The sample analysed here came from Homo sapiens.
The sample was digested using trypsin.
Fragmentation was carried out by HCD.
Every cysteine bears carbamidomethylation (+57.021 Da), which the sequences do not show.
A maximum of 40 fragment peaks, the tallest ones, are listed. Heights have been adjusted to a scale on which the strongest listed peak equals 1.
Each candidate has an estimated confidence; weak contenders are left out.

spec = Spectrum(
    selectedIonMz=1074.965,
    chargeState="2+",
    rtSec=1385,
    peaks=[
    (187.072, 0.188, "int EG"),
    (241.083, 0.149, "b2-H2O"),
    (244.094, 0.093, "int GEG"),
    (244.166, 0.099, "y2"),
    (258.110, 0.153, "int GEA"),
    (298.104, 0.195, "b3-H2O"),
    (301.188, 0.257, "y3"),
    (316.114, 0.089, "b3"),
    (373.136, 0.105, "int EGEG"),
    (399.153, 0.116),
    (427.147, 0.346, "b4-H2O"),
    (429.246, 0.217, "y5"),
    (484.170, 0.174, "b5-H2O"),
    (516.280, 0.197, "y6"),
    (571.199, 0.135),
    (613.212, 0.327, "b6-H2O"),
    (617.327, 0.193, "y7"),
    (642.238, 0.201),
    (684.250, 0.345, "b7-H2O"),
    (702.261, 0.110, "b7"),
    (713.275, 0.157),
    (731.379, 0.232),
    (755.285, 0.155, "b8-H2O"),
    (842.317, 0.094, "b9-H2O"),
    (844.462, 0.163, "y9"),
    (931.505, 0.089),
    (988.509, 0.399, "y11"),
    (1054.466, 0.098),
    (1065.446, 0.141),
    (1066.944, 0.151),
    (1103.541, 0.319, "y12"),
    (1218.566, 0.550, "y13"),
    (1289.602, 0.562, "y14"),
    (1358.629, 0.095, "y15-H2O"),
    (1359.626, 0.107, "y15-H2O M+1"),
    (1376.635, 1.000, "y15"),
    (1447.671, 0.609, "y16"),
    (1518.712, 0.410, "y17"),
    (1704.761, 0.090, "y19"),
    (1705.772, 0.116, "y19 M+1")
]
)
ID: [Acetyl]-SEGEGEAASADDGSLNTSGAGPK
Probability: 99%
PTMs: acetylation on the N-terminus; Formula: C84H133N25O41; Backbone bonds with an ion: 15 of 22; Protein: BRISC and BRCA1-A complex member 1 (BABAM1, Q9NWV8); Residues: 49-71; Species: Homo sapiens; Precursor neutral mass: 2147.915 Da; Order not fixed by the main ion series: S1-G3, G5-E6, G13-S14, L15-N16, G19-A20, P22-K23